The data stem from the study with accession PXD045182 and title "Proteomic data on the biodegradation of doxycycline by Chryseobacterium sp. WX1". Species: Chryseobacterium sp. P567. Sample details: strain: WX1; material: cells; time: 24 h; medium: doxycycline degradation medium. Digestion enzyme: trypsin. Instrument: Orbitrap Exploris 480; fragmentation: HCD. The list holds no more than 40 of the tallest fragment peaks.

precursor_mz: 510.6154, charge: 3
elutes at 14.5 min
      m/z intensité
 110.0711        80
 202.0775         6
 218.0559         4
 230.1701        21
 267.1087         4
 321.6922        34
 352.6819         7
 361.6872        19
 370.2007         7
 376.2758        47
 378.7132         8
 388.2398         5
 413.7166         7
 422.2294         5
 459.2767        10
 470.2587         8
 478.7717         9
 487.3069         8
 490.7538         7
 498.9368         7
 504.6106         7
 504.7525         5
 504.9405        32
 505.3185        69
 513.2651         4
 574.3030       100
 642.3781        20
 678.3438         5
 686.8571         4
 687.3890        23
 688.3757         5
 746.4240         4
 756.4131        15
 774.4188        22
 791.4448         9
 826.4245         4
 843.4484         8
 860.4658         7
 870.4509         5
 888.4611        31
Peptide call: [TMT6plex]-GTADLSNHEK[TMT6plex]
Reliability: confident, 99%
Formula: C59[13C]8H110N16[15N]2O22 | Monoisotopic mass: 1528.8251 Da | Matched intensity: 89% | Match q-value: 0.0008
Peak identities:
110.0711 → Imm-H
230.1701 → tag ion
267.1087 → HE internal
321.6922 → y3^2+
370.2007 → y4-NH3^2+
376.2758 → y1
378.7132 → y4^2+
388.2398 → b2
413.7166 → y5-NH3^2+
422.2294 → y5^2+
459.2767 → b3
470.2587 → y6-NH3^2+
478.7717 → y6^2+
487.3069 → y2-H2O
504.6106 → p-H2O^3+
504.7525 → b8-NH3^2+
504.9405 → p-NH3^3+
505.3185 → y2
513.2651 → b8^2+
574.3030 → b4
642.3781 → y3
687.3890 → b5
746.4240 → a6
756.4131 → y4
774.4188 → b6
826.4245 → y5-NH3
843.4484 → y5
860.4658 → a7
870.4509 → b7-H2O
888.4611 → b7